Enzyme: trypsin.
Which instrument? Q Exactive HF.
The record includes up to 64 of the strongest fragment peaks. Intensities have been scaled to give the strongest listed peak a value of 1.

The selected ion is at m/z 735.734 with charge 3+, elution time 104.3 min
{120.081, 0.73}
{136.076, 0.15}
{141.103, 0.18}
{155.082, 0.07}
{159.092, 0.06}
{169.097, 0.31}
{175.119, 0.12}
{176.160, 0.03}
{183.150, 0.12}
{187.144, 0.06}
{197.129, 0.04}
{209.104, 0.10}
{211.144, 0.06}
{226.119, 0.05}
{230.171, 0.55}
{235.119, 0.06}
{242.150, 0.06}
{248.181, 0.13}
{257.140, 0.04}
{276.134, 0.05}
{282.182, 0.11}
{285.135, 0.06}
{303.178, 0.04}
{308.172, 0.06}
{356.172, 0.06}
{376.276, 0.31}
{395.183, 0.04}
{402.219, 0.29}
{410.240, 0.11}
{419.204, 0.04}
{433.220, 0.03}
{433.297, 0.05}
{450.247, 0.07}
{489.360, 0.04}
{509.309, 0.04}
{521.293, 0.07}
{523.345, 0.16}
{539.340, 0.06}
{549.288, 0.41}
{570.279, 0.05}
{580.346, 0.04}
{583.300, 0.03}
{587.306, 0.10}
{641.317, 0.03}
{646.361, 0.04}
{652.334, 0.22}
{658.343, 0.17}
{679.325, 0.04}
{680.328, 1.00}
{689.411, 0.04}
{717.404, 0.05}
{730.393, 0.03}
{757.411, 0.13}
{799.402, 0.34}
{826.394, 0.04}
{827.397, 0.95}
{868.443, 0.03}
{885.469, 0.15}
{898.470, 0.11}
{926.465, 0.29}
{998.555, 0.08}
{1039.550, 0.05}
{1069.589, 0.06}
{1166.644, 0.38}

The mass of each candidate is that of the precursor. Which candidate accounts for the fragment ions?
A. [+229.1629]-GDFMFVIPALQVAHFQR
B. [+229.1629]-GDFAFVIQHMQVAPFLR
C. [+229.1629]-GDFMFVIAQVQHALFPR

The answer is A, [+229.1629]-GDFMFVIPALQVAHFQR. The b and y ions that match come to 16 for A, 3 for B and 8 for C.

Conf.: very high, 99%
Ions assigned: 120.08 is F immonium; 141.10 is internal-PA-CO; 169.10 is internal-PA; 175.12 is y1; 183.15 is internal-IP-CO; 209.10 is internal-AH; 211.14 is internal-IP; 230.17 is whole tag; 242.15 is internal-LQ; 257.14 is internal-HF-CO; 276.13 is internal-FQ; 282.18 is internal-IPA; 285.14 is internal-HF; 303.18 is y2; 308.17 is internal-VAH; 356.17 is internal-AHF; 402.22 is b2; 410.24 is internal-PALQ; 433.22 is y3-NH3; 450.25 is y3; 509.31 is internal-PALQV; 521.29 is a3; 549.29 is b3; 570.28 is y4-NH3; 580.35 is internal-PALQVA; 587.31 is y4; 641.32 is y5-NH3; 652.33 is a4; 658.34 is y5; 680.33 is b4; 757.41 is y6; 799.40 is a5; 827.40 is b5; 868.44 is y7-NH3; 885.47 is y7; 898.47 is a6; 926.47 is b6; 998.56 is y8; 1039.55 is b7; 1069.59 is y9; 1166.64 is y10